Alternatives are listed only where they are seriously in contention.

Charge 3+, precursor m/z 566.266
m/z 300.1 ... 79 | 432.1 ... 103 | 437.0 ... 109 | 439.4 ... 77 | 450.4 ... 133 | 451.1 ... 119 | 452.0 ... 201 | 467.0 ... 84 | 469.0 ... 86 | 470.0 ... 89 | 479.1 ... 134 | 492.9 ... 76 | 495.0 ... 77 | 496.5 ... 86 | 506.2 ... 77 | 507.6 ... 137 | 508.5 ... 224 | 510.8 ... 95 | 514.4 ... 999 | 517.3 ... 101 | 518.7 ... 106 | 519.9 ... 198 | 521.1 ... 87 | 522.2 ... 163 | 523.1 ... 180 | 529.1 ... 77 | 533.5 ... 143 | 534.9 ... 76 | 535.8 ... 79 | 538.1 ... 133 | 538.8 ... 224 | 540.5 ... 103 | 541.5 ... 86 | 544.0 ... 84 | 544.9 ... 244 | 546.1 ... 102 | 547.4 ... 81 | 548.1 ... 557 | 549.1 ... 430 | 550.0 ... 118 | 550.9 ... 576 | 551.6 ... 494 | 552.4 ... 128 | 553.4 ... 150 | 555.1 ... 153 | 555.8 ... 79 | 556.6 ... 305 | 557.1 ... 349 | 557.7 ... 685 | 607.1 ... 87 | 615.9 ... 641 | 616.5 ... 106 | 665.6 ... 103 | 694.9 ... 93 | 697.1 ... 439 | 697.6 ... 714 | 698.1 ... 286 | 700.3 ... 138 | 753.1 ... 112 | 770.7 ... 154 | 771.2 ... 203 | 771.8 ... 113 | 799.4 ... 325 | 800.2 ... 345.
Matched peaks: y7 at 800.2 | y8++ at 450.4 | y11++ at 615.9 | y12++ at 697.6 | y13++ at 771.2 | y14++ at 799.4 | y10++ or b10++ at 551.6
Ranked matches:
* VGFYESDVM[Oxidation]GRGHAR | confident
Modifications: oxidation on M9
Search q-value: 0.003
Protein match: Alpha-2-macroglobulin (A2M, P01023)
Residues: 705-719
Taxon: Homo sapiens
Precursor neutral mass: 1695.776 Da
Residues whose order the peaks leave open: E5-D7, M9-R15

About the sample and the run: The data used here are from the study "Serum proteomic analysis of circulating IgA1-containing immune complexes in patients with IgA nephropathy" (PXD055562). Material from Homo sapiens was analysed. The study asks which serum proteins travel with IgA1 in circulating immune complexes in IgA nephropathy. Serum IgA1 from patients and healthy controls was purified and separated by size exclusion chromatography into three molecular forms: immune complexes, polymeric IgA1 and monomeric IgA1. Each form was proteolytically digested and its proteome profiled by LC-MS. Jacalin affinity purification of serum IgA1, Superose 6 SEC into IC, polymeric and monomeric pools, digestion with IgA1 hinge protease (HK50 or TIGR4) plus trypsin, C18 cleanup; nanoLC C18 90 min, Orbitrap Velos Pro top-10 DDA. The digest was prepared with trypsin. Spectrometer: LTQ Orbitrap Velos. Fragments were measured at unit resolution, so match them within 0.5 m/z.